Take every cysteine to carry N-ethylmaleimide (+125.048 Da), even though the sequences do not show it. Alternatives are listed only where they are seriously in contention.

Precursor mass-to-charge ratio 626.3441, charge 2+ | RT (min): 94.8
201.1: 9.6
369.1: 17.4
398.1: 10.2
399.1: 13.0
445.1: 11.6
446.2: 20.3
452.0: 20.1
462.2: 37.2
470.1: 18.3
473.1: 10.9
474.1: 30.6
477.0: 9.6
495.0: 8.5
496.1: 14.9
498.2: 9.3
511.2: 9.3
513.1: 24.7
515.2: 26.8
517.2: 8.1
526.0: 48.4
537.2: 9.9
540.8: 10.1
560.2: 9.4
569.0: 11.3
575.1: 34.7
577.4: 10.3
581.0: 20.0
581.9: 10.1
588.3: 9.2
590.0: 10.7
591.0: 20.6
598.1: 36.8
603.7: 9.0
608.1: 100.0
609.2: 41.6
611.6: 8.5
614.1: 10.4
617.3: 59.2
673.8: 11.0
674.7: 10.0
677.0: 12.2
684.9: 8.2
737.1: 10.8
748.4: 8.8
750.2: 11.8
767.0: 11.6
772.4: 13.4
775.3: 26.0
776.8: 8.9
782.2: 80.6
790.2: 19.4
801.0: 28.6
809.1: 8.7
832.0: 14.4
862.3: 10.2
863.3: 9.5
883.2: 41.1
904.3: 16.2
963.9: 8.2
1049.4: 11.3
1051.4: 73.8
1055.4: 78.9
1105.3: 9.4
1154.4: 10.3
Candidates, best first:
1) SIFETVISLDK	firm, 99%
PTMs: none
Formula: C57H94N12O19
Monoisotopic mass: 1250.6758 Da
Precursor error: -1.7 ppm
Share of listed intensity explained: 29%
Bonds covered: 6 of 10
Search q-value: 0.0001
Neutral mass: 1250.674 Da
Annotated peaks: 462.2 y4; 575.1 y5; 775.3 y7; 904.3 y8; 1051.4 y9; 526.0 y9 2+; 201.1 b2; 477.0 b4; 677.0 b6; 790.2 b7; 1105.3 b10; 445.1 y4-NH3; 560.2 b5-H2O; 772.4 b7-H2O; 617.3 p-H2O 2+

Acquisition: Proteolysis: trypsin. Spectra were recorded on Orbitrap Fusion Lumos using CID fragmentation. Expect fragment mass errors of up to 0.5 m/z.